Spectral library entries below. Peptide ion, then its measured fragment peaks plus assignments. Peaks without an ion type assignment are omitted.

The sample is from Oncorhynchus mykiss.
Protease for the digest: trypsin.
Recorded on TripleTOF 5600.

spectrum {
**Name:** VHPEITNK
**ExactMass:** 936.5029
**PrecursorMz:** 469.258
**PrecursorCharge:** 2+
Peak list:
- 209.141 (7) "a2",
- 237.135 (34) "b2",
- 243.132 (1) "int(EI)",
- 261.153 (2) "y2",
- 362.201 (6) "y3",
- 419.728 (6) "y7²⁺",
- 475.283 (3) "y4",
- 555.273 (2) "int(PEITN)",
- 604.333 (1) "y5",
- 683.365 (2) "y6-H2O",
- 684.354 (7) "y6-NH3",
- 701.382 (100) "y6"
}
P(correct): 99%

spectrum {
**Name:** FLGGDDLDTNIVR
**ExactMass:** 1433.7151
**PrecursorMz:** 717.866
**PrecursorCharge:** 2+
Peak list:
- 233.165 (23) "a2",
- 261.165 (8) "b2",
- 274.186 (3) "y2",
- 345.103 (4) "int(GGDD)",
- 387.267 (4) "y3",
- 602.362 (20) "y5",
- 830.470 (17) "y7",
- 945.485 (16) "y8",
- 1060.526 (5) "y9",
- 1117.542 (9) "y10",
- 1156.561 (3) "y11-H2O",
- 1174.573 (100) "y11",
- 1287.643 (5) "y12",
- 1434.718 (5) "parent"
}
P(correct): 99%

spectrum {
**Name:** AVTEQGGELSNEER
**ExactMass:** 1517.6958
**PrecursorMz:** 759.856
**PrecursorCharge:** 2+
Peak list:
- 213.087 (4) "int(TE-H2O)",
- 231.098 (11) "int(TE)",
- 254.151 (8) "b3-H2O",
- 272.158 (9) "b3",
- 304.163 (6) "y2",
- 359.156 (6) "int(TEQ)",
- 372.150 (2) "int(EQGG)",
- 383.192 (6) "b4-H2O",
- 401.199 (4) "b4",
- 416.176 (2) "y3-NH3",
- 430.188 (3) "y7-NH3²⁺",
- 433.196 (2) "y3",
- 529.253 (2) "b5",
- 547.248 (9) "y4",
- 559.764 (2) "y10²⁺",
- 586.278 (2) "b6",
- 617.259 (3) "y5-NH3",
- 634.281 (27) "y5",
- 666.280 (2) "y12-NH3²⁺",
- 730.334 (2) "y6-NH3",
- 747.356 (30) "y6",
- 754.330 (2) "b8-H2O",
- 876.401 (7) "y7",
- 885.411 (2) "b9",
- 915.403 (2) "y8-H2O",
- 933.423 (28) "y8",
- 972.440 (2) "y9-H2O",
- 973.419 (2) "y9-NH3",
- 990.447 (100) "y9",
- 1100.499 (4) "y10-H2O",
- 1101.481 (25) "y10-NH3",
- 1118.497 (53) "y10",
- 1229.533 (4) "y11-H2O",
- 1247.550 (18) "y11",
- 1331.583 (2) "y12-NH3",
- 1348.594 (23) "y12",
- 1518.688 (3) "parent"
}
P(correct): 99%

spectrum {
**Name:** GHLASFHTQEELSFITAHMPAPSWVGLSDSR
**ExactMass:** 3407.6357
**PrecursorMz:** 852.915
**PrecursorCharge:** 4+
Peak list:
- 262.153 (18) "y2",
- 308.171 (13) "b3",
- 310.149 (4) "int(TAH)",
- 372.166 (3) "int(SFH)",
- 379.207 (4) "b4",
- 464.204 (3) "y4",
- 466.240 (3) "b5",
- 577.293 (2) "y5",
- 595.293 (5) "b6-H2O",
- 613.310 (4) "b6",
- 619.285 (5) "b11²⁺",
- 634.314 (30) "y6",
- 719.341 (5) "b13²⁺",
- 733.384 (13) "y7",
- 770.388 (3) "y14²⁺",
- 783.871 (5) "b14-H2O²⁺",
- 856.403 (2) "y16²⁺",
- 891.425 (4) "b16-NH3²⁺",
- 919.462 (7) "y8",
- 926.464 (3) "b17-H2O²⁺",
- 1006.508 (4) "y9",
- 1103.546 (24) "y10",
- 1174.573 (5) "y11",
- 1236.598 (4) "b23-H2O²⁺",
- 1253.644 (3) "y12-H2O",
- 1254.624 (3) "y12-NH3",
- 1271.635 (100) "y12",
- 1350.651 (5) "b12",
- 1402.667 (16) "y13",
- 1419.659 (9) "b13-H2O",
- 2006.983 (3) "b18",
- 2059.011 (4) "y19"
}
P(correct): 99%